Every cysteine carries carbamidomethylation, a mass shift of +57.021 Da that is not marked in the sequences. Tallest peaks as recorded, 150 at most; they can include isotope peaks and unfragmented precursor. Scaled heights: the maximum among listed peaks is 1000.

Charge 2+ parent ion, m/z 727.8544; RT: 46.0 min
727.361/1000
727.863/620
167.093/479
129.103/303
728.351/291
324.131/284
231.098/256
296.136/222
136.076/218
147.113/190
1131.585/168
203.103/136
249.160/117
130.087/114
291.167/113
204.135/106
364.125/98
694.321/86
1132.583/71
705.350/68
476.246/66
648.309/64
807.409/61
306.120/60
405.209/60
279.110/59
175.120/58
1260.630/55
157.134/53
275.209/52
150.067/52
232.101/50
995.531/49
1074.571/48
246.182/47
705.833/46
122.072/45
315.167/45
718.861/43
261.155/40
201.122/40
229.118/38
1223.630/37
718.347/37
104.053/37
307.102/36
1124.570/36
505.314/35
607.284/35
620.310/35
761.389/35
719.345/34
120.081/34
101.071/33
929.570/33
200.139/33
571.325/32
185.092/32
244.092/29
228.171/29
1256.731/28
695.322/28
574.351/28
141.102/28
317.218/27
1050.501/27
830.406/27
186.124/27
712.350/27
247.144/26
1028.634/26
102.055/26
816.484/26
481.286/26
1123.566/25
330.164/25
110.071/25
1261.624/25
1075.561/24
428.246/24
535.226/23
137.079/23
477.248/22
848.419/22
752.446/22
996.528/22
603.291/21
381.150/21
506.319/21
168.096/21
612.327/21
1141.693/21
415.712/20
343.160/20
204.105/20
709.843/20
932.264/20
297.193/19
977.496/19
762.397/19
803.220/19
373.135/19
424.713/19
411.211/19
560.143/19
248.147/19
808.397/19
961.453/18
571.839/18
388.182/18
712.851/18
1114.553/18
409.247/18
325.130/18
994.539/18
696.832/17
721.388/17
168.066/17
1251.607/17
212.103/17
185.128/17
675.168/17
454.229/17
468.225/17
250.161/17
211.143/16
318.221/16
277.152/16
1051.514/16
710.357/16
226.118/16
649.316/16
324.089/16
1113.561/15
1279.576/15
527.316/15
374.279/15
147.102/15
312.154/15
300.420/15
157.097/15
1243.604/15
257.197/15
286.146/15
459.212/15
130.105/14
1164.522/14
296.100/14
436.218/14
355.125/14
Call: no reliable match

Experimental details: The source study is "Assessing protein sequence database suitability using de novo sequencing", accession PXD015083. Experimental condition: organism: Leucoraja erinacea (little skate); material: ampullae of Lorenzini hydrogel; extract: tryptic digest, MCX solid phase extraction. The protease used was trypsin. The fragments were produced by HCD.